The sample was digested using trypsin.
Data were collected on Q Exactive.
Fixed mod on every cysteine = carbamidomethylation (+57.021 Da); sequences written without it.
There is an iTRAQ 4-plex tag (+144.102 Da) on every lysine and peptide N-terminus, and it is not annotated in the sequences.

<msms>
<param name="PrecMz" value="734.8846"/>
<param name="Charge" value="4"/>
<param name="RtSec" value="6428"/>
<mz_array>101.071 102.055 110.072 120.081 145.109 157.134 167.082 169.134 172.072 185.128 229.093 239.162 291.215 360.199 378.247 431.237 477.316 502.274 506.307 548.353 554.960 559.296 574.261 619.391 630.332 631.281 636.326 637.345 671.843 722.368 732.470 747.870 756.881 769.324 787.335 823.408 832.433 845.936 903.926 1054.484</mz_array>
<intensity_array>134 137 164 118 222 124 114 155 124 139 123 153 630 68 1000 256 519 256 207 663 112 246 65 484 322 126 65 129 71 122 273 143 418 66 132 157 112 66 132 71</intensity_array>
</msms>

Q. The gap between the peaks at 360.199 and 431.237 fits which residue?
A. The gap comes to 71.038. The residue that fits is alanine (A), residue mass 71.037.

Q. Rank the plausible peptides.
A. SQAAGAVEEQRATS[Phospho]PVANGGVLAAVSK
Posterior probability: 0.98
Not ruled out: none

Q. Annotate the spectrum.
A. y1 = 291.215 | y2 = 378.247 | y3 = 477.316 | y3 2+ = 239.162 | y4 = 548.353 | y5 = 619.391 | y6 = 732.470 | b2 = 360.199 | b3 = 431.237 | b4 = 502.274 | b5 = 559.296 | b6 = 630.332 | b11 2+ = 636.326 | b12 2+ = 671.843 | b13 2+ = 722.368 | b16 2+ = 903.926 | b14-H3PO4 2+ = 756.881 | LA-CO internal = 157.134 | NG internal = 172.072 | LA internal = 185.128 | NGG internal = 229.093 | imm Q = 101.071 | imm E = 102.055 | intact tag = 145.109

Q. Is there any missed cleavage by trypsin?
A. 1, on the C-terminal side of R11.

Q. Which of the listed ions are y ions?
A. y1, y2, y3, y4, y5 and y6.